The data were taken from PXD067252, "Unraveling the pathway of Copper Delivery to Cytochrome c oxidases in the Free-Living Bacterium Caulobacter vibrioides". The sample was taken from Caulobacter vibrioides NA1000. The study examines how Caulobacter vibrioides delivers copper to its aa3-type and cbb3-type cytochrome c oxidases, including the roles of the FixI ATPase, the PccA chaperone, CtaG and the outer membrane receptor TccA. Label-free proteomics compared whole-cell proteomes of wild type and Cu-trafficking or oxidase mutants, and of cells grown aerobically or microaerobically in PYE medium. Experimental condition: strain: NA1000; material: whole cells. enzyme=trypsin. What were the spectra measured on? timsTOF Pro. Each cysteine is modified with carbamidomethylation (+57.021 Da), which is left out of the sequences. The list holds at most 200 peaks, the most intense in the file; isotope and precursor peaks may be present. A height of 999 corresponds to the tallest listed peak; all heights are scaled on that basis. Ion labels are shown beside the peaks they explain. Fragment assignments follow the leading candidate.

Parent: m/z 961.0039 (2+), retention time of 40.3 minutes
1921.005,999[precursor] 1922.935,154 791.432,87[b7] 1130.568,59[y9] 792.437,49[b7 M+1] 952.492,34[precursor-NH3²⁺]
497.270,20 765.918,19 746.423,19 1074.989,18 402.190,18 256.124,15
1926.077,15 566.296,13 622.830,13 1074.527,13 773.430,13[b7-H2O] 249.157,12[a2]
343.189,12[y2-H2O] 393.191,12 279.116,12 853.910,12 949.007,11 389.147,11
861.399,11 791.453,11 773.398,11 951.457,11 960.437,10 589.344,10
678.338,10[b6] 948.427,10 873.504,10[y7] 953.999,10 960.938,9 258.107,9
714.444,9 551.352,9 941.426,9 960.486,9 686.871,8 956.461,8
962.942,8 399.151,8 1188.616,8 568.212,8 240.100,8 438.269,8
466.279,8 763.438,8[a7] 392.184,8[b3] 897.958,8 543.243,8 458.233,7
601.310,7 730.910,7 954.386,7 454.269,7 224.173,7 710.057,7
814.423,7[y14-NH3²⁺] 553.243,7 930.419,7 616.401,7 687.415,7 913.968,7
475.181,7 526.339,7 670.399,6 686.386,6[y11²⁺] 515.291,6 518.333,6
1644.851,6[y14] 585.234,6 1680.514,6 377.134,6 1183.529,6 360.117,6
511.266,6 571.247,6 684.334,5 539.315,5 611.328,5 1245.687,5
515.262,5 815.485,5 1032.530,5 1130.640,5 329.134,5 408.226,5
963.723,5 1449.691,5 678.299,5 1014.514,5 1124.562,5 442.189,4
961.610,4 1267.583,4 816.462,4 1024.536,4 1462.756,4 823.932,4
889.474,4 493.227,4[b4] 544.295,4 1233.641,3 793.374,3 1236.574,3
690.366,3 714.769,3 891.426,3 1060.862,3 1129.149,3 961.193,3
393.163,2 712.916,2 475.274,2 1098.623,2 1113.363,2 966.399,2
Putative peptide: YIDTGKLPCALTQVWR (prob. 60%)
Observed mass: 1919.993 Da